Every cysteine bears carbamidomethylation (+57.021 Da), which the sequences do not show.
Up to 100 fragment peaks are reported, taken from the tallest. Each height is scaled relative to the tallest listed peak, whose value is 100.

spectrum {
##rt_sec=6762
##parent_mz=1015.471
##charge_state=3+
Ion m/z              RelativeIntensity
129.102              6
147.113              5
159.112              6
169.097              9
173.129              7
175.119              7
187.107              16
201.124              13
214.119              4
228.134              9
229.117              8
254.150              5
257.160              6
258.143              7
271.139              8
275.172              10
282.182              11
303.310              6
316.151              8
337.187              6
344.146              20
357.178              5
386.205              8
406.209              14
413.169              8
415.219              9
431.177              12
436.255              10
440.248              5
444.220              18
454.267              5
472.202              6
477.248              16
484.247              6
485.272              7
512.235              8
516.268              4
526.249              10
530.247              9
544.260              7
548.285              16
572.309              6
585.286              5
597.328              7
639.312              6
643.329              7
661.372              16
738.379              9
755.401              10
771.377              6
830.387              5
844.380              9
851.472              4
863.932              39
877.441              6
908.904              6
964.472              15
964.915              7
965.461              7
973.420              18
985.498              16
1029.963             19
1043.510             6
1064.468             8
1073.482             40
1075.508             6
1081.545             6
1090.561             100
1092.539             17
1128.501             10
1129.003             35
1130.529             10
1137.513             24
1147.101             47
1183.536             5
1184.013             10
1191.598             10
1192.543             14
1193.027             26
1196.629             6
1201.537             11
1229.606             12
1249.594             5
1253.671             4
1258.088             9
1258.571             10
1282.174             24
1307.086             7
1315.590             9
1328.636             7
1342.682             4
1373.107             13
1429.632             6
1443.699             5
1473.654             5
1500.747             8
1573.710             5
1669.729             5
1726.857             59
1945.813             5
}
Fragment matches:
mz,ion
147.113,y1
275.172,y2
406.209,y3
477.248,y4
548.285,y5
661.372,y6
877.441,y8
964.472,y9
1092.539,y10
1191.598,y11
1443.699,y13
844.380,y15(2+)
908.904,y16(2+)
1945.813,y17
973.420,y17(2+)
1029.963,y18(2+)
1073.482,y19(2+)
1137.513,y20(2+)
1201.537,y21(2+)
1258.088,y22(2+)
1315.590,y23(2+)
1373.107,y24(2+)
1429.632,y25(2+)
187.107,b2
415.219,b4
530.247,b5
643.329,b6
771.377,b7
129.102,y1-18
257.160,y2-18
258.143,y2-17
1075.508,y10-17
1669.729,y15-18
964.915,y17-17(2+)
1064.468,y19-18(2+)
1128.501,y20-18(2+)
1129.003,y20-17(2+)
1193.027,y21-17(2+)
1307.086,y23-17(2+)
169.097,b2-18
282.182,b3-18
512.235,b5-18
1081.545,b10-18
1183.536,b21-18(2+)
1184.013,b21-17(2+)
159.112,a2
173.129,internal-SL-28
201.124,internal-SL
228.134,internal-VQ
229.117,internal-LD
316.151,internal-SLD
344.146,internal-LDD
357.178,internal-DLQ
431.177,internal-SLDD
472.202,internal-DDLQ
Peptide: VSLDDLQQSIEEDEDHVQSTDIAAMQK, 0.99
Mods: none; Molecular formula: C125H202N34O52S; Calculated monoisotopic mass: 3043.3928 Da; Backbone bonds with an ion: 22 of 26; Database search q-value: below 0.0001; Observed mass: 3043.391 Da

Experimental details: enzyme=trypsin. The experiment used HCD for fragmentation.